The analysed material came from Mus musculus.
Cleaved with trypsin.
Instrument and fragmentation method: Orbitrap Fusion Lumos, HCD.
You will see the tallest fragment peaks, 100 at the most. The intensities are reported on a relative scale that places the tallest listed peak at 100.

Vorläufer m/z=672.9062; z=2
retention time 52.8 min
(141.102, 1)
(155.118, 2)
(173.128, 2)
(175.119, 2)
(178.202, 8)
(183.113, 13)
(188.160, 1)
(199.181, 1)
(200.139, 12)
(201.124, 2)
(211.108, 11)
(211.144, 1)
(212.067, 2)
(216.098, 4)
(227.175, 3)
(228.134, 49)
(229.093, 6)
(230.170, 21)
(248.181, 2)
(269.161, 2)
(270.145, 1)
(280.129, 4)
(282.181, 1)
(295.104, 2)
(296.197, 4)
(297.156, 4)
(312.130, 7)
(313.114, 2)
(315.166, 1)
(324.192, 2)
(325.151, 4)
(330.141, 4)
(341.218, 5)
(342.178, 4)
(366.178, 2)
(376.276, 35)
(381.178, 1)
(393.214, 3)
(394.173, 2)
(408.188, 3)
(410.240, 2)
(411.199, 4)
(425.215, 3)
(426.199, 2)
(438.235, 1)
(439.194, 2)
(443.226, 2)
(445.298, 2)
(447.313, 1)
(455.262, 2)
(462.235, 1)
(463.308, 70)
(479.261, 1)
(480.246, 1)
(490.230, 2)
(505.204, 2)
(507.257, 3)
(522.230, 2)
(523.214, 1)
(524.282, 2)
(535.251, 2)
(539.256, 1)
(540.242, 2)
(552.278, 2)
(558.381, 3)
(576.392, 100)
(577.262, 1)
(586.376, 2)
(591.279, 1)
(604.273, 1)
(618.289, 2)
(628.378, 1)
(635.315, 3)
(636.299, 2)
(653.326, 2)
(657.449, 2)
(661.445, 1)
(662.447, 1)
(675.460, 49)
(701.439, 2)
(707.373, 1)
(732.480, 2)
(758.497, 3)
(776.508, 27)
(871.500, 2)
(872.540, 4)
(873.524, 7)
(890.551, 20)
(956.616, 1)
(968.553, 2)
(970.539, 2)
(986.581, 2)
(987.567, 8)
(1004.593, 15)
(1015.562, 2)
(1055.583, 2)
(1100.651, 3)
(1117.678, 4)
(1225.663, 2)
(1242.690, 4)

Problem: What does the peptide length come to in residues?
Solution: Residue count: 10.

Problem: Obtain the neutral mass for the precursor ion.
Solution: 1343.798 Da, from (m/z − 1.00728) × 2.

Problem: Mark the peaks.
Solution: y1 +K[TMT6plex] = 376.276, y2 +S = 463.308, y3 +L = 576.392, y4 +V = 675.460, y5 +T = 776.508, y6 +N = 890.551, y7 +N = 1004.593, y8 +L = 1117.678, b2 +LN = 228.134, b3 +L = 341.218, b4 +N = 455.262, y2-H2O = 445.298, y3-H2O = 558.381, y4-H2O = 657.449, y5-H2O = 758.497, y6-H2O = 872.540, y6-NH3 = 873.524, y7-H2O = 986.581, y7-NH3 = 987.567, y8-NH3 = 1100.651, b2-NH3 = 211.108, b3-NH3 = 324.192, b4-NH3 = 438.235, b5-NH3 = 552.278, b6-NH3 = 653.326, a2 = 200.139, int TV-CO = 173.128, int TV-H2O = 183.113, int TV = 201.124, int NT = 216.098, int NN = 229.093, int NTV-H2O = 297.156, int NNT-H2O = 312.130, int NTV = 315.166, int NNT = 330.141, int NLN = 342.178, int LNNT = 443.226, cleaved tag = 230.170

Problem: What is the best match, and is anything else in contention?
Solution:
1. LNLNNTVLSK[TMT6plex] (confidence 99%)

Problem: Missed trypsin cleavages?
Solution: No site was missed.